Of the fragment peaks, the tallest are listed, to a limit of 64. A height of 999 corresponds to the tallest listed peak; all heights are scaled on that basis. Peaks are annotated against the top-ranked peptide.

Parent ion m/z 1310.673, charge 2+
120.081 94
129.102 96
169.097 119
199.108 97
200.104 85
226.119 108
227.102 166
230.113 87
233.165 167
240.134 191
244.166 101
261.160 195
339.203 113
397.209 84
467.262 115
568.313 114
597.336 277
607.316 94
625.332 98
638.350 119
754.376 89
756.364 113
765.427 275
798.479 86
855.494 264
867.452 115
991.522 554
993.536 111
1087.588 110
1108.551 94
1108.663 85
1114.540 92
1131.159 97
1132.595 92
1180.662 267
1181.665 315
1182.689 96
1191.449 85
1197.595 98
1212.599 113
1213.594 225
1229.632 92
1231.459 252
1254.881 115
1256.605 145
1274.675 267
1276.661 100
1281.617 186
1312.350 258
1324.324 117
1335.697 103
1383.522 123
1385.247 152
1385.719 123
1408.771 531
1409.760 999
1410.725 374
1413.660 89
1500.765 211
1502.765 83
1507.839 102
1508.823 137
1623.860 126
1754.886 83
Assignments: 1408.77: y13, 1181.67: y11 isotope, 597.34: a7, 1180.66: y11, 855.49: y8, 867.45: b9, 1212.60: b12, 1507.84: y14, 625.33: b7, 129.10: y1-H2O, 607.32: b7-H2O, 754.38: b8, 230.11: b2, 798.48: y7
Best hit: TQAGPGLELMDVPMPEVGPNDVLIK, probability 90%
Modified residues: none; Molecular formula: C115H190N28O37S2; Calculated mass: 2619.3288 Da; Matched intensity: 24%; From protein: L-threonine 3-dehydrogenase (tdh, B2UMC7); Organism: Akkermansia muciniphila; Measured neutral mass: 2619.331 Da

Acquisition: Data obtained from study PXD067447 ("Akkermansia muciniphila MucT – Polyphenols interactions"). Origin (species): Akkermansia muciniphila ATCC BAA-835. The sample: strain: MucT (ATCC BAA-835); material: cells; medium: basal medium; treatment: vehicle control; time: 21 h. The protein sample was treated with trypsin for digestion. The instrument was Orbitrap Exploris 480, and the fragmentation method was HCD.